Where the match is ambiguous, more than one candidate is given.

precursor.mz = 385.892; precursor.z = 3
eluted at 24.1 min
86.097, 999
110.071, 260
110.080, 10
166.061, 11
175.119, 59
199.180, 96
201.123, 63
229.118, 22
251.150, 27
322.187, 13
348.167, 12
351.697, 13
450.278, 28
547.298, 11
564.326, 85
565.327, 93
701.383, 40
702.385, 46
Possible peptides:
#1 LLDLHNKFR - low, 50%
#2 ILDIHNKFR - low, 50%
Measured neutral mass: 1154.654 Da
Explained peaks (top candidate): 86.10 -> imm(L/I); 110.07 -> imm(H); 175.12 -> y1; 199.18 -> a2; 201.12 -> int(LD-28); 229.12 -> int(LD); 251.15 -> int(LH); 322.19 -> y2; 450.28 -> y3; 547.30 -> y4-17; 564.33 -> y4; 701.38 -> y5

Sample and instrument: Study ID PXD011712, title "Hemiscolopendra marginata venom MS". The sample is from Hemiscolopendra marginata. Whole venom (5 ug) trypsin-digested (ProteoExtract kit), spiked with three E. coli standard proteins; nanoLC (Acclaim PepMap C18, 60 min gradient) on Q Exactive HF, data-dependent top-20 HCD, label-free. Recorded for this sample: material: whole venom; treatment: spiked with E. coli protein standards. The protease here was trypsin.